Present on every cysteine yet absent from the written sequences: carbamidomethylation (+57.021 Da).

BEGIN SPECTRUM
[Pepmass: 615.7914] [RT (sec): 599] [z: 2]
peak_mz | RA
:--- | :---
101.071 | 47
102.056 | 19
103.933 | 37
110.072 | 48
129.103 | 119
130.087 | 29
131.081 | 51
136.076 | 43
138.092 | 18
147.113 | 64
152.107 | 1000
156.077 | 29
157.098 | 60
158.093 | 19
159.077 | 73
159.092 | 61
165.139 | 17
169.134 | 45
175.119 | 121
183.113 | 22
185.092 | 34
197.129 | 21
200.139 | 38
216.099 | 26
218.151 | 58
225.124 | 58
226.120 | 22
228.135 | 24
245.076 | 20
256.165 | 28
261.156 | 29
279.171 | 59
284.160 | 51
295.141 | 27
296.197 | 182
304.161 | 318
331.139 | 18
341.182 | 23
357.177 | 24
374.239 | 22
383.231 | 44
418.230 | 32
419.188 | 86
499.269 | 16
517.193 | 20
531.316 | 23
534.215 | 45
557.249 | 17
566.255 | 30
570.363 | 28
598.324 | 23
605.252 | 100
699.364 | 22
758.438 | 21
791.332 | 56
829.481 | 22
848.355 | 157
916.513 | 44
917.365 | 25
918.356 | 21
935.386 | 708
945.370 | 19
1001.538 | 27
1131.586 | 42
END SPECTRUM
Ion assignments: 935.386 y8; 304.161 y2; 296.197 b2; 848.355 y7; 175.119 y1; 605.252 y5; 419.188 y3; 159.092 imm W; 279.171 b2-NH3; 791.332 y6; 284.160 int(K[Crotonyl]S); 534.215 y4; 383.231 b3; 566.255 y9²⁺; 256.165 int(K[Crotonyl]S-CO); 341.182 int(K[Crotonyl]SG); 918.356 y8-NH3; 245.076 int(DE); 517.193 y4-NH3; 102.056 imm E; 158.093 y1-NH3; 331.139 int(SGW); 557.249 y9-H2O²⁺
Best match: VK[Crotonyl]SGWADDER
Estimated confidence: secure
Mods: crotonylation on K2
Chemical formula: C53H79N15O19
Precursor error: +0.5 ppm
Intensity explained: 48%
Bond coverage: 9 of 9
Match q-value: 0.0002
Protein: GTPase Era (era, P58070)
Order taken from the database: none

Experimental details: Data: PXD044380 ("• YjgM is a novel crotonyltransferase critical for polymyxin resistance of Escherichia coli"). Taxonomy: Escherichia coli. Sample conditions: material: whole-cell protein; genotype: wild type; extract: crotonyl-lysine peptide enrichment. Proteins were cut into peptides with trypsin. Which instrument and fragmentation? Q Exactive and HCD.